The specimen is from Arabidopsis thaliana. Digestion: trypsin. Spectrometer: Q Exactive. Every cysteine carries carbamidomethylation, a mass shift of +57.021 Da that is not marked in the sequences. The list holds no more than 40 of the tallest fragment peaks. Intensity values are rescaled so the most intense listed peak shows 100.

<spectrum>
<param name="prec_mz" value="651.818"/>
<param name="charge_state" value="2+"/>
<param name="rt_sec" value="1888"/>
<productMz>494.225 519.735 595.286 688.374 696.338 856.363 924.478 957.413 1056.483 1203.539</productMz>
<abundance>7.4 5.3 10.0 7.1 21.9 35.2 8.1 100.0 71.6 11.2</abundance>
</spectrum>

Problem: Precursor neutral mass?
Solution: Multiplying (m/z − 1.00728) by 2 gives a neutral mass of 1301.621 Da.

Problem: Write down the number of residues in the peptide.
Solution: 11 residues long.

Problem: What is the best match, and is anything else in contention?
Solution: VFVTCTTGFDR
Match probability: 90%

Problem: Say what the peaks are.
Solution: 519.74 -> y9-H2O^2+, 595.29 -> y5, 696.34 -> y6, 856.36 -> y7, 957.41 -> y8, 1056.48 -> y9, 1203.54 -> y10

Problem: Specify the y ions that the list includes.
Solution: y5, y6, y7, y8, y9 and y10.

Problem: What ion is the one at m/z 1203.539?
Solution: m/z 1203.539 represents y10, namely the last 10 residues (FVTCTTGFDR), charge 1+.

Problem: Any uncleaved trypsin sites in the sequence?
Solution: It has none.